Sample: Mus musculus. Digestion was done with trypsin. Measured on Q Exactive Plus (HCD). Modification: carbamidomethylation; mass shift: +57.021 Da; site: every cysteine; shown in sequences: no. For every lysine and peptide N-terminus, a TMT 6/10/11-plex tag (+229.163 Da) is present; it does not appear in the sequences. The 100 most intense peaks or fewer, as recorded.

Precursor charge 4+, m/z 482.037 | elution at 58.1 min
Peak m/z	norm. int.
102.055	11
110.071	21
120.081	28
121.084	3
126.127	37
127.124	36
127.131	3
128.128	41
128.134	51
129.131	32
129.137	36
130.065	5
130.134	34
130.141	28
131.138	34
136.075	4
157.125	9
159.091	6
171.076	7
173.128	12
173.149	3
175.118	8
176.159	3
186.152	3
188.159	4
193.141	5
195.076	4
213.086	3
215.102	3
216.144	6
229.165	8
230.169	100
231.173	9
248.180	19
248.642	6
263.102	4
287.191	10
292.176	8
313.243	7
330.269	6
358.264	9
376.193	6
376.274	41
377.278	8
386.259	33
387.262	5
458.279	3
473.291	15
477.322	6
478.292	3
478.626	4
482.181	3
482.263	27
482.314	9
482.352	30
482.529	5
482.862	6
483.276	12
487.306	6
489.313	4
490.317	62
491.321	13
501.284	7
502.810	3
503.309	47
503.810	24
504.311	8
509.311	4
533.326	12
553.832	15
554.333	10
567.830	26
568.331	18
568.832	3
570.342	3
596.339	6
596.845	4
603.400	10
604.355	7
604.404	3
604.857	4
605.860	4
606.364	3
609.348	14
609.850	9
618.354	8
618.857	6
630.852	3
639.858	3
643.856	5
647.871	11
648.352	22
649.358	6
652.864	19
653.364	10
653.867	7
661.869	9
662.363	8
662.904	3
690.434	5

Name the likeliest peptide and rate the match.
GVFDKETSLNK (99%)

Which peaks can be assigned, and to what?
y1 +K (376.274); y2 +N (490.317); y3 +L (603.400); y4 +S (690.434); b1 +G (287.191); b2 +V (386.259); b3 +F (533.326); b4 +D (648.352); b5++ +K (503.309); b6++ +E (567.830); b7++ +T (618.354); b8++ +S (661.869); y2-NH3 (473.291); b7-H2O++ (609.348); b8-H2O++ (652.864); a2 (358.264); int(FD) (263.102); int(KE) (487.306); imm(E) (102.055); imm(F) (120.081); cleaved tag (230.169); reporter (126.127); reporter (127.124); reporter (127.131); reporter (128.128); reporter (128.134); reporter (129.131); reporter (129.137); reporter (130.134); reporter (130.141); reporter (131.138); imm(F) iso1 (121.084); cleaved tag iso1 (231.173); y1 iso1 (377.278); b2 iso1 (387.262); y2 iso1 (491.321); b5++ iso1 (503.810); b5++ iso2 (504.311); b6++ iso1 (568.331); b6++ iso2 (568.832); y3 iso1 (604.404); b7-H2O++ iso1 (609.850); b7++ iso1 (618.857); b4 iso1 (649.358); b8-H2O++ iso1 (653.364); b8-H2O++ iso2 (653.867)